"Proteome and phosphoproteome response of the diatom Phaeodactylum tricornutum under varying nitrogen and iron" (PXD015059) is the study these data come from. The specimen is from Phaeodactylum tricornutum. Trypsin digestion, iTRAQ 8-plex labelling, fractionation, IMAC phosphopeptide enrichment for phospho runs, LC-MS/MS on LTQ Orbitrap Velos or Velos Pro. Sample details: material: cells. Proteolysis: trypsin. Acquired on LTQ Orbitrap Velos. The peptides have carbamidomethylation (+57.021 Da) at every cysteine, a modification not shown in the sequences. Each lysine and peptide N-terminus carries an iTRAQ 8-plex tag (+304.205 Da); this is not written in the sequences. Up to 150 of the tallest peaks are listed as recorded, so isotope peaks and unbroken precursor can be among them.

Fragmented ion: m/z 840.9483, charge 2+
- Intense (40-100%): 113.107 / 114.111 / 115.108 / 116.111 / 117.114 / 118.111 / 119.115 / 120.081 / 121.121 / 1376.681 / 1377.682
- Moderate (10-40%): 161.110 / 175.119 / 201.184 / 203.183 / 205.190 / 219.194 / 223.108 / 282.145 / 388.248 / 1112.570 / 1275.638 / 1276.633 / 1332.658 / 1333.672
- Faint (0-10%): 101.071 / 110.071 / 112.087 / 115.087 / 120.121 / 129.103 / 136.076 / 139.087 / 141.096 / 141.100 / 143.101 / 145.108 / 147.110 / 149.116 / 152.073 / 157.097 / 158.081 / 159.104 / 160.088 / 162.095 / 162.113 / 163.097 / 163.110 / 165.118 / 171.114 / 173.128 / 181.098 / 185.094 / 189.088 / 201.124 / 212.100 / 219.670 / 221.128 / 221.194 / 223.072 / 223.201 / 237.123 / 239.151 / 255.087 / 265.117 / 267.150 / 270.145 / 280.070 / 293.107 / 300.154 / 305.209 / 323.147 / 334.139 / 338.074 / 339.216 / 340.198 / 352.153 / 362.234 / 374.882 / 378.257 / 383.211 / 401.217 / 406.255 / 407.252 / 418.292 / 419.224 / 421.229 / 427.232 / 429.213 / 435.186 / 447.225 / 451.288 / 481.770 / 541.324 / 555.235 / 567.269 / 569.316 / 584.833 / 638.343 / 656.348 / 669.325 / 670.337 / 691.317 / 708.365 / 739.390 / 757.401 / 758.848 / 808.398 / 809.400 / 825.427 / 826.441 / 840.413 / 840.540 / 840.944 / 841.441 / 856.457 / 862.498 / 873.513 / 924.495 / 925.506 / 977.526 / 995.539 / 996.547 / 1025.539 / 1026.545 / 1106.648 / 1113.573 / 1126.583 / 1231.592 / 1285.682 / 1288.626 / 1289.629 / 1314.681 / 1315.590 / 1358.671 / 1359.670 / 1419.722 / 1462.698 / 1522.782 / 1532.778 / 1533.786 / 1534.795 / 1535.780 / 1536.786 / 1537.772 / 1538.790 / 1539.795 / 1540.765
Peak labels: 112.09 [R-NH3 immonium], 113.11 [tag reporter], 114.11 [tag reporter], 115.11 [tag reporter], 116.11 [tag reporter], 117.11 [tag reporter], 118.11 [tag reporter], 119.12 [tag reporter], 120.12 [tag reporter], 121.12 [tag reporter], 136.08 [Y immonium], 223.11 [y2+], 282.15 [int(PTT-H2O)], 300.15 [int(PTT)], 305.21 [tag ion], 378.26 [a1+], 406.26 [b1+], 447.23 [int(PTTF)], 541.32 [a2+], 569.32 [b2+], 638.34 [b3-H2O+], 656.35 [b3+], 669.33 [y6+], 739.39 [b4-H2O+], 757.40 [b4+], 808.40 [y7-NH3+], 809.40 [y7-NH3+ isotope], 825.43 [y7+], 840.94 [parent++], 841.44 [parent++ isotope], 856.46 [b5+], 924.50 [y8+], 925.51 [y8+ isotope], 995.54 [b6-NH3+], 996.55 [b6-NH3+ isotope], 1025.54 [y9+], 1026.55 [y9+ isotope], 1112.57 [y10+], 1113.57 [y10+ isotope], 1275.64 [y11+], 1276.63 [y11+ isotope]
Proposed sequence: TYSTVRPTTFFG
Certainty: very high, 99%
Formula: C71[13C]7H117N18[15N]O22; Calculated mass: 1679.8826 Da; Mass error: -0.3 ppm; Intensity explained: 55%; Cleavages seen: 7 of 11; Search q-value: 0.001; Measured neutral mass: 1679.882 Da